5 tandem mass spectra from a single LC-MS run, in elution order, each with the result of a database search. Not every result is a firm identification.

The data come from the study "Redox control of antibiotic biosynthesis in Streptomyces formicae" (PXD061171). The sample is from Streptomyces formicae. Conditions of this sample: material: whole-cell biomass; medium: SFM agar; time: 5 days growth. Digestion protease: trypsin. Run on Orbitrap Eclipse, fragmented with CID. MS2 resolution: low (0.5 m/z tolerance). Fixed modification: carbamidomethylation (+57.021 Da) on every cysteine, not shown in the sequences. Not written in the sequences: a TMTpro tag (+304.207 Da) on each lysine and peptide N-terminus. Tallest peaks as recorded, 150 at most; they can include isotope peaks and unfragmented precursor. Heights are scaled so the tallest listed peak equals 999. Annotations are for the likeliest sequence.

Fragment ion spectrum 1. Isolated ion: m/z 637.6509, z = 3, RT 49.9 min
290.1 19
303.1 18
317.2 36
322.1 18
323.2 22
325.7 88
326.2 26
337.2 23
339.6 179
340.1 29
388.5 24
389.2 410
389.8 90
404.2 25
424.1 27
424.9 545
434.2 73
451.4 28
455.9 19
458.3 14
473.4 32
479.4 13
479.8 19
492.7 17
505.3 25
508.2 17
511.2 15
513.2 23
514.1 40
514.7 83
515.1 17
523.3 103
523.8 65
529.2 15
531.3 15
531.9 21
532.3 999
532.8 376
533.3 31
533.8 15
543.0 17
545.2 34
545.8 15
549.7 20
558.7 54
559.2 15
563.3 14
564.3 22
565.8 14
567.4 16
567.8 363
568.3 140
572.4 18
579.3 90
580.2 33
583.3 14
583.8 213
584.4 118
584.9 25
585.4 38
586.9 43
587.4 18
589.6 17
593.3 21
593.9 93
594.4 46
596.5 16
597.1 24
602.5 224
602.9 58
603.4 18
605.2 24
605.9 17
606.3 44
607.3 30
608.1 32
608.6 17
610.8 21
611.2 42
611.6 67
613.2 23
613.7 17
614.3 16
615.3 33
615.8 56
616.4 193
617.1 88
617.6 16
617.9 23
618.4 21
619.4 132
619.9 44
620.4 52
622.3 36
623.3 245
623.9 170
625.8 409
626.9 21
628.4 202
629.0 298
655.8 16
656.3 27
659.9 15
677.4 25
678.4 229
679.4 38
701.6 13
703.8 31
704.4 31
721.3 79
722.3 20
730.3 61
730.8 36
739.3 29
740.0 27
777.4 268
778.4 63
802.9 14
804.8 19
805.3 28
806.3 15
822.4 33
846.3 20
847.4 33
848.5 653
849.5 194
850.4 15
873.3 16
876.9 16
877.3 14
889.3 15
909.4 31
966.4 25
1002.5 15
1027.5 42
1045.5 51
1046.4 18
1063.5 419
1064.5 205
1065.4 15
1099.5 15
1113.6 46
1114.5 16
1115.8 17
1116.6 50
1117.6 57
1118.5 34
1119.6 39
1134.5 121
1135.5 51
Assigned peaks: y3 +MQR 434.2, y4 +A 505.3, y5 +T 606.3, y6 +D 721.3, y7 +T 822.4, y8 +S 909.4, y9 +G 966.4, y10 +P 1063.5, y10++ 532.3, y11 +A 1134.5, y11++ 567.8, b2 +CN 579.3, b3 +V 678.4, b3++ 339.6, b4 +V 777.4, b4++ 389.2, b5 +A 848.5, b5++ 424.9, y10-H2O++ 523.3, b2 13C 580.2, b3 13C 679.4, y6 13C 722.3, b4 13C 778.4, b5 13C 849.5, y10 13C 1064.5, y11 13C 1135.5
Match: CNVVAPGSTDTAMQR
Probability correct: 0.99
Explained intensity: 47%
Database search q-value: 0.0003
Taxon: Streptomyces formicae
Stretches of unproven order: C1-N2, M13-R15

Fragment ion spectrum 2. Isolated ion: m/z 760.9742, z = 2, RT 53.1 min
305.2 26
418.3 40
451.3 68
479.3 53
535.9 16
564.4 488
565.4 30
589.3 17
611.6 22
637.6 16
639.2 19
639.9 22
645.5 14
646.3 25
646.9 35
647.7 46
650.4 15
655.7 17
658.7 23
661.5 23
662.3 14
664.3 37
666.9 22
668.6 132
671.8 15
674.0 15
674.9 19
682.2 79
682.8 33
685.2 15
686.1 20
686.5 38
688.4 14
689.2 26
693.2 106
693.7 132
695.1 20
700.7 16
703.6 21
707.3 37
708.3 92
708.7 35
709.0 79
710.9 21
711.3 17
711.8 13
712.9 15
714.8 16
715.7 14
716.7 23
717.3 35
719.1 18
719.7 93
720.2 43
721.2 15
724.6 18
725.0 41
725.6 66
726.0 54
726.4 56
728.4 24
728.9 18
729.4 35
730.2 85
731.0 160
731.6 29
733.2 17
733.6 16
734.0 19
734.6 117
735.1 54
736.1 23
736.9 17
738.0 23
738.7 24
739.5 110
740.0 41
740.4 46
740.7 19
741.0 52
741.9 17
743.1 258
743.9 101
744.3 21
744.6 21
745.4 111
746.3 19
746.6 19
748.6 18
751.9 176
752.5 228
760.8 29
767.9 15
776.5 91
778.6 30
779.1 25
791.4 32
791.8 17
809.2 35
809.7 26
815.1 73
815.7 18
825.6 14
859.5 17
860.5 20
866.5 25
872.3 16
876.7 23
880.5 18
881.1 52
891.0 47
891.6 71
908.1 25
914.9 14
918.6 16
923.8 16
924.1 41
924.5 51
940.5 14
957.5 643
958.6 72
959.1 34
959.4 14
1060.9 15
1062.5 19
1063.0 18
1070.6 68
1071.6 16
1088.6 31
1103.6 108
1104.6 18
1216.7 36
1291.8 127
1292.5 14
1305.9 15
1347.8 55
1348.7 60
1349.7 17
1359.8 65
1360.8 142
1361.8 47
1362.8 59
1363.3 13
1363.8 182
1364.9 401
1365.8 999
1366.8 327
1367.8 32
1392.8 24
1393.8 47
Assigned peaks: y1 +K 451.3, y2 +L 564.4, y4 +PD 776.5, y7 +GNR 1103.6, b1 +I 418.3, b4 +GNR 745.4, b6 +PD 957.5, b7 +L 1070.6, y3-H2O 661.5, b4-NH3 728.4, parent-H2O++ 751.9, y2 13C 565.4, b4 13C 746.3, b6 13C 958.6, b7 13C 1071.6, y7 13C 1104.6
Match: IGNRPDLK
Probability correct: 0.80
Other contenders: none of these (prob. 0.20)

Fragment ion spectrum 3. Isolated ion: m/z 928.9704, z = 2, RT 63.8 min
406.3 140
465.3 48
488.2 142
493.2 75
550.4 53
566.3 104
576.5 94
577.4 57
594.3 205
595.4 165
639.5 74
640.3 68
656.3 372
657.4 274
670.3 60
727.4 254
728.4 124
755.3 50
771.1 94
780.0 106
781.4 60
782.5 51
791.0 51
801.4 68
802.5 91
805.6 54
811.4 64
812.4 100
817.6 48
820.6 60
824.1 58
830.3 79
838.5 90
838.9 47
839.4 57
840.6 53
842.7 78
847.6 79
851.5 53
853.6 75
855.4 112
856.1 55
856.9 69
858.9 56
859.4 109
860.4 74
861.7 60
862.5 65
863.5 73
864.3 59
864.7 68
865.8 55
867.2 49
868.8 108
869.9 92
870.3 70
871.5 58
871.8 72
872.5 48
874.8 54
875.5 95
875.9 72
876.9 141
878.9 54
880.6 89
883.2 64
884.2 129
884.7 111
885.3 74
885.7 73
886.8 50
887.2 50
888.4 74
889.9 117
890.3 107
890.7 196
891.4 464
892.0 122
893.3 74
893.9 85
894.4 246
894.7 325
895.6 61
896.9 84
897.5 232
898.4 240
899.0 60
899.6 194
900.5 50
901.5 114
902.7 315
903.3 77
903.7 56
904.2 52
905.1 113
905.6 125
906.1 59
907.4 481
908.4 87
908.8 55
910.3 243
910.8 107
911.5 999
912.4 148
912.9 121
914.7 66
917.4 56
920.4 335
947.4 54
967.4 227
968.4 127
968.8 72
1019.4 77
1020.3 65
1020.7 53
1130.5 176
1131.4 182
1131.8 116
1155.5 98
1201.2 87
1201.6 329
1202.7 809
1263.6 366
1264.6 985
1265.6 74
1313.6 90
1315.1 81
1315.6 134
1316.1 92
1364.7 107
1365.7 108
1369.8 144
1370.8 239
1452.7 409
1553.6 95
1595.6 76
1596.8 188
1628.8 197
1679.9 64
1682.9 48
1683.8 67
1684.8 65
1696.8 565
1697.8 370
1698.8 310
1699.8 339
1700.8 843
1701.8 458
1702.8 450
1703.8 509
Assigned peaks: y4 488.2, y6 +PA 656.3, y7 +A 727.4, y8 +Y 890.3, y9 +E 1019.4, y11 +PF 1263.6, y12 +T 1364.7, b1 +T 406.3, b2 +S 493.2, b3 +T 594.3, b5 +PF 838.5, b6 +E 967.4, b7 +Y 1130.5, b8 +A 1201.6, b10 +PA 1369.8, b12 +PE 1595.6, b13 +S 1682.9, b5-H2O 820.6, a2 465.3, a3 566.3, parent-H2O++ 920.4, y7 13C 728.4, b6 13C 968.4, y12 13C 1365.7
Match: TSTPFEYAPAPESR
Probability correct: 0.90
Explained intensity: 17%
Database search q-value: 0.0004
Taxon: Streptomyces formicae
Stretches of unproven order: P4-F5, P9-A10, P11-E12

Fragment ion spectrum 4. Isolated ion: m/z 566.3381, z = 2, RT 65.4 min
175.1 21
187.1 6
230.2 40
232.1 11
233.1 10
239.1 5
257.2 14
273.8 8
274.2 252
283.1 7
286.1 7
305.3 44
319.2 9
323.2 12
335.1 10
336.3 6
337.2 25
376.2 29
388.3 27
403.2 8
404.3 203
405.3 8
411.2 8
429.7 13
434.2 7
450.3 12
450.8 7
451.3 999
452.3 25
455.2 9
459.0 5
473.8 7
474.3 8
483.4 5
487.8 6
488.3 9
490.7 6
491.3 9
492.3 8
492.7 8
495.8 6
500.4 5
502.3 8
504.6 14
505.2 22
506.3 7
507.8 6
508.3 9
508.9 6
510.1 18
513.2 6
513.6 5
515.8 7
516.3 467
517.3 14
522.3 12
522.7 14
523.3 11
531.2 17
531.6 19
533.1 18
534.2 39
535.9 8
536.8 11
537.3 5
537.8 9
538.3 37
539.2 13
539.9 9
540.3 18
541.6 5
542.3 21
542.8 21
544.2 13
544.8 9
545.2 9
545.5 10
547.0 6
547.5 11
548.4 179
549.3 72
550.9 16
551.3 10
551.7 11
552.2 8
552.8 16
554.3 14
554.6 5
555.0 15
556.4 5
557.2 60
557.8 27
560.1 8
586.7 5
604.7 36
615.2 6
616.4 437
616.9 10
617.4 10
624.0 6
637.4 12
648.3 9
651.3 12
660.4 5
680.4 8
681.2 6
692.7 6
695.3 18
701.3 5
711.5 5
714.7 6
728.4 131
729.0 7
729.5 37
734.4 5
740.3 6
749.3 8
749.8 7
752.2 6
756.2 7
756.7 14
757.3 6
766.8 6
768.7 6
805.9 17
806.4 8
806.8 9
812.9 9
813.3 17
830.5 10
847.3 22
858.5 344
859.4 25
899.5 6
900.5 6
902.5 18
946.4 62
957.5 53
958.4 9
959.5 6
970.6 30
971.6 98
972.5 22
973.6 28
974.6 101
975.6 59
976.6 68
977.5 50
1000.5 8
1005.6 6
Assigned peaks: y1 +R 175.1, y2 +V 274.2, y4 +LE 516.3, y6 +PD 728.4, b1 +V 404.3, b3 +PD 616.4, b4 +L 729.5, b5 +E 858.5, b6 +V 957.5, a1 376.2, b1 13C 405.3, y4 13C 517.3, b5 13C 859.4, b6 13C 958.4
Match: VPDLEVR
Probability correct: 0.95
Explained intensity: 39%
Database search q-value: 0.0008
Taxon: Streptomyces formicae
Stretches of unproven order: P2-D3

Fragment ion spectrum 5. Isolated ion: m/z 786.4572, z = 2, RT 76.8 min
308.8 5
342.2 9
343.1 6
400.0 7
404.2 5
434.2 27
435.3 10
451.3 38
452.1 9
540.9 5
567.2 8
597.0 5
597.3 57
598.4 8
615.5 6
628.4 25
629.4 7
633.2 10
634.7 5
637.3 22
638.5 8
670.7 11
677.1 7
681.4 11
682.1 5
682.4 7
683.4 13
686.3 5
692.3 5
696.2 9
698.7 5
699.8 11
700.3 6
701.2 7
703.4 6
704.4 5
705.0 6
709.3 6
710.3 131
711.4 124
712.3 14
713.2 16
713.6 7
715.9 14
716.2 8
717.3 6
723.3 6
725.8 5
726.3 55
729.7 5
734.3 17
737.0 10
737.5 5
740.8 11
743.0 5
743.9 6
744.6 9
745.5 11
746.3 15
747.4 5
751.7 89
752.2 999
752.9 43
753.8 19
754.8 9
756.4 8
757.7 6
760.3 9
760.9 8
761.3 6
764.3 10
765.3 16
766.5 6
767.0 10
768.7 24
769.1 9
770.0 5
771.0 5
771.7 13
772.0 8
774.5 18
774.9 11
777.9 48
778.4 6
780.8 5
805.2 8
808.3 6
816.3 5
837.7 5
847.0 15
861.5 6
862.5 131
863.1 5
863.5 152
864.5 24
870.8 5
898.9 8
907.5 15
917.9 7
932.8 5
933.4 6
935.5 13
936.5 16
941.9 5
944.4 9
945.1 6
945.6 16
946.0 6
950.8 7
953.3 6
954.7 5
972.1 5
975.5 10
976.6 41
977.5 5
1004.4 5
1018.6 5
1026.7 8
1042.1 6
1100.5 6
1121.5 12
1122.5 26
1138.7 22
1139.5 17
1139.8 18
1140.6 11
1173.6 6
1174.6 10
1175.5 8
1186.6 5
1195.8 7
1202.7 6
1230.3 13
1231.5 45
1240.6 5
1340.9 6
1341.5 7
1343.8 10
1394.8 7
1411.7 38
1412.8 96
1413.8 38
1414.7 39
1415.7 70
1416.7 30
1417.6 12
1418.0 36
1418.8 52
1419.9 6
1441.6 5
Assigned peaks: y1 +K 451.3, y2 +W 637.3, y5 +PGA 862.5, y7 +YL 1138.7, b1 +E 434.2, b2 +Y 597.3, b3 +L 710.3, b5 +PG 864.5, b1 13C 435.3, y1 13C 452.1, b2 13C 598.4, y2 13C 638.5, y7 13C 1139.5
Match: EYLPGAWK
Probability correct: 0.90
Explained intensity: 14%
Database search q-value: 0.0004
Taxon: Streptomyces formicae
Stretches of unproven order: P4-G5